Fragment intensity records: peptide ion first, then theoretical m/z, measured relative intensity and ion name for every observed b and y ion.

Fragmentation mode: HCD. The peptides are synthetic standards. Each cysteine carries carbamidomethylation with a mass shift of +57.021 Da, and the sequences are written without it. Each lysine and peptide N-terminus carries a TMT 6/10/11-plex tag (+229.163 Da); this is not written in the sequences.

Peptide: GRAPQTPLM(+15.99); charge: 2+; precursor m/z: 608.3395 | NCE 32
166.053	31	y1
279.137	14	y2
306.195	5	b4^2+
370.224	16	b5^2+
376.190	57	y3
420.748	49	b6^2+
443.293	17	b2
469.274	23	b7^2+
477.238	12	y4
514.330	13	b3
525.817	100	b8^2+
702.349	7	y6
739.441	15	b5
840.489	48	b6
1050.626	20	b8

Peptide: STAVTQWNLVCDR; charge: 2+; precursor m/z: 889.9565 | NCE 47
175.119	93	y1
290.146	14	y2
317.202	48	b1
418.250	64	b2
450.177	10	y3
489.287	100	b3
549.245	8	y4
588.355	56	b4
689.403	24	b5
776.372	5	y6
817.462	23	b6
962.451	3	y7
1003.541	2	b7
1191.557	2	y9

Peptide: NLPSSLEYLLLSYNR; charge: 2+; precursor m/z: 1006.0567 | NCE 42
175.119	15	y1
289.162	3	y2
344.213	100	b1
452.225	3	y3
457.297	24	b2
539.257	6	y4
641.382	3	b4
652.341	6	y5
728.414	8	b5
765.425	4	y6
841.498	3	b6
878.509	3	y7
970.541	14	b7
1041.573	7	y8
1133.604	6	b8
1170.615	2	y9
1246.688	2	b9
1283.699	1	y10
1370.731	2	y11
1457.763	1	y12
1554.816	8	y13

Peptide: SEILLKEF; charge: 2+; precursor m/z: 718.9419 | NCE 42
317.202	23	b1
446.245	100	b2
559.329	73	b3
571.881	11	b6^2+
636.402	9	b7^2+
652.387	28	y3
672.413	77	b4
765.471	21	y4
785.497	33	b5
878.555	15	y5
991.639	6	y6
1120.682	3	y7

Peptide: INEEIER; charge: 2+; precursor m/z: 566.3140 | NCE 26
175.119	100	y1
304.162	4	y2
343.254	23	b1
417.246	42	y3
457.297	7	b2
546.288	28	y4
586.340	33	b3
675.331	7	y5
715.382	66	b4
789.374	24	y6
828.466	40	b5
957.509	73	b6

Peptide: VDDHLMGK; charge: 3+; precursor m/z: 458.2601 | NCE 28
348.679	99	b4^2+
376.276	9	y1
405.221	40	b5^2+
407.744	3	y5^2+
433.297	59	y2
444.266	14	b2
465.257	9	y6^2+
470.742	8	b6^2+
559.292	39	b3
564.338	100	y3
677.422	21	y4
696.351	41	b4

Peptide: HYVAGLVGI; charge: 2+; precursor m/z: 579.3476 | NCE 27
132.102	5	y1
189.123	18	y2
288.192	18	y3
350.703	5	b4^2+
367.229	2	b1
379.213	91	b5^2+
435.755	100	b6^2+
458.297	1	y5
485.290	26	b7^2+
513.800	22	b8^2+
529.334	1	y6
530.292	3	b2
629.361	10	b3
700.398	9	b4
757.419	45	b5
870.503	62	b6
969.572	13	b7
1026.593	5	b8

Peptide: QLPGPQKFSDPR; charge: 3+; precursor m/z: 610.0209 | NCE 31
175.119	5	y1
272.172	84	y2
358.229	6	b1
471.313	9	b2
604.382	3	b7^2+
679.375	1	y10^2+
778.945	100	b10^2+